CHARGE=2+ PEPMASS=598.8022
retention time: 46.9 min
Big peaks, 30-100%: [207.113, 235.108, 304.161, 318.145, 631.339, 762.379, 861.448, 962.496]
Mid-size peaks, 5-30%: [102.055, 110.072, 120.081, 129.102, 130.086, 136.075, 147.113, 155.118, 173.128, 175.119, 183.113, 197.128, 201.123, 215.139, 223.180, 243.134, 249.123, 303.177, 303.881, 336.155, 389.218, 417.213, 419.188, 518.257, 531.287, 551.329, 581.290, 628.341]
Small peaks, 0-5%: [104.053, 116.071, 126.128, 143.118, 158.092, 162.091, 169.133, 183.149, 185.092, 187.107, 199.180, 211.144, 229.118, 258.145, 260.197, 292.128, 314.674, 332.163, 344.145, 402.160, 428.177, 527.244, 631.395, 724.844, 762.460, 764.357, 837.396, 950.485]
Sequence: SFTVMLVDER
Assignment confidence: very strong
Could also be: none
PTMs: none; Chemical formula: C52H85N13O17S; Calculated monoisotopic mass: 1195.5907 Da; Mass error: -0.7 ppm; Bonds covered: 8 of 9; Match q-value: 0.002; Protein: Filamin-A-interacting protein 1 (FILIP1, Q7Z7B0); Residues: 503-512; Residues whose order the peaks leave open: S1-F2
Peak identities: [(175.119, "y1+"), (304.161, "y2+"), (419.188, "y3+"), (518.257, "y4+"), (631.339, "y5+"), (762.379, "y6+"), (861.448, "y7+"), (962.496, "y8+"), (235.108, "b2+"), (336.155, "b3+"), (158.092, "y1-NH3+"), (402.160, "y3-NH3+"), (318.145, "b3-H2O+"), (417.213, "b4-H2O+"), (207.113, "a2+"), (173.128, "int TV-CO"), (183.113, "int TV-H2O"), (201.123, "int TV"), (249.123, "int FT"), (332.163, "int TVM"), (344.145, "int VDE"), (102.055, "Imm-E"), (104.053, "Imm-M"), (120.081, "Imm-F")]

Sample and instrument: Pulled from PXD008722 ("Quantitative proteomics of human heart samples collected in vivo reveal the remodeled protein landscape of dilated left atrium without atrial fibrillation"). Sample organism: Homo sapiens. Cleaved with trypsin. Fragmentation: HCD; instrument: Q Exactive.